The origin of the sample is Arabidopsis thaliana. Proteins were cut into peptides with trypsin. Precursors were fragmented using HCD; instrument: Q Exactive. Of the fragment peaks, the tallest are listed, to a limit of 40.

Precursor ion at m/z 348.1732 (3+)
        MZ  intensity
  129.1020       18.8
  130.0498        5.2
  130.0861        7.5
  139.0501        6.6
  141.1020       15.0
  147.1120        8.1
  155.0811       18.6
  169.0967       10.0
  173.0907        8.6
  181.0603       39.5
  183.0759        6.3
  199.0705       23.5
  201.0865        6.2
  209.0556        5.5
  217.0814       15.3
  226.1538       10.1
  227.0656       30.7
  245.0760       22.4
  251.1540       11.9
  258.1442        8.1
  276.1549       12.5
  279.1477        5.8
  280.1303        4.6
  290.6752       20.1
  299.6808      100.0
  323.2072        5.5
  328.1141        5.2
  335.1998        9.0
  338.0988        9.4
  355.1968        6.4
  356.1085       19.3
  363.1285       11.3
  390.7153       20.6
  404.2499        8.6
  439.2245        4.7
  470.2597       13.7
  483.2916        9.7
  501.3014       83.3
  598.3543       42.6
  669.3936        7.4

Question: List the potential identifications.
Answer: EDEAPPKEK
Reliability: 99%

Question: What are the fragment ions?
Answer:
147.1120  y1
276.1549  y2
404.2499  y3
501.3014  y4
251.1540  y4 2+
598.3543  y5
299.6808  y5 2+
669.3936  y6
335.1998  y6 2+
245.0760  b2
129.1020  y1-H2O
130.0861  y1-NH3
258.1442  y2-H2O
483.2916  y4-H2O
290.6752  y5-H2O 2+
390.7153  y7-H2O 2+
227.0656  b2-H2O
356.1085  b3-H2O
217.0814  a2
141.1020  int AP-CO
169.0967  int AP
173.0907  int EA-CO
183.0759  int EA-H2O
201.0865  int EA
226.1538  int PK
323.2072  int PPK
355.1968  int PKE

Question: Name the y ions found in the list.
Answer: y1, y2, y3, y4, y5 and y6.

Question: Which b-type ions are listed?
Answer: b2.

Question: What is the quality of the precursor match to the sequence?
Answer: Calc. m/z 348.1732, error -0.1 ppm.